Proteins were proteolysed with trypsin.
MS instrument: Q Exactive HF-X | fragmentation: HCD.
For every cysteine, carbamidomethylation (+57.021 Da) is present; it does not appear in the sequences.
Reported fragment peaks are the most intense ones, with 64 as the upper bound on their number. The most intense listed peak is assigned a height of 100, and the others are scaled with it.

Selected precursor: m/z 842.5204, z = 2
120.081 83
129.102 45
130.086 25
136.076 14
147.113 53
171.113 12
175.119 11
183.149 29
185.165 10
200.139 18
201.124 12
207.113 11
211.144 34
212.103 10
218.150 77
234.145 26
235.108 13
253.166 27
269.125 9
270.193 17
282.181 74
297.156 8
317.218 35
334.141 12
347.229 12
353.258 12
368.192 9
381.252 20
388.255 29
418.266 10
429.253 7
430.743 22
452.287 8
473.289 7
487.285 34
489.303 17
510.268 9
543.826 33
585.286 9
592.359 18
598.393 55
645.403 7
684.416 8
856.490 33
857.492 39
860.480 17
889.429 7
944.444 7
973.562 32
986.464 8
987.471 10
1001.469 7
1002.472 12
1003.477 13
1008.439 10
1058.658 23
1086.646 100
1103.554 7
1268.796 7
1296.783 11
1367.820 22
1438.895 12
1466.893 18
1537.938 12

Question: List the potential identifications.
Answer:
- IRPFFQALIPIAVAK	99%

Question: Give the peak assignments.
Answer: 120.081 (imm. F) | 129.102 (y1-H2O) | 130.086 (y1-NH3) | 147.113 (y1) | 171.113 (internal-AV) | 183.149 (internal-IP-CO) | 200.139 (y2-H2O) | 201.124 (y2-NH3) | 211.144 (internal-IP) | 218.150 (y2) | 253.166 (b2-NH3) | 270.193 (b2) | 282.181 (internal-PIA) | 317.218 (y3) | 381.252 (internal-PIAV) | 388.255 (y4) | 430.743 (b7^2+) | 452.287 (internal-PIAVA) | 487.285 (b8^2+) | 543.826 (b9^2+) | 592.359 (b10^2+) | 598.393 (y6) | 684.416 (b12^2+) | 860.480 (b7) | 973.562 (b8) | 1058.658 (a9) | 1086.646 (b9) | 1268.796 (a11) | 1296.783 (b11) | 1367.820 (b12) | 1438.895 (a13) | 1466.893 (b13) | 1537.938 (b14)

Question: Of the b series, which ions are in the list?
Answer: b2, b7, b8, b9, b10, b11, b12, b13 and b14.

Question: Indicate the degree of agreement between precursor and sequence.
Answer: Theory gives m/z 842.5191; the error is then +1.6 ppm.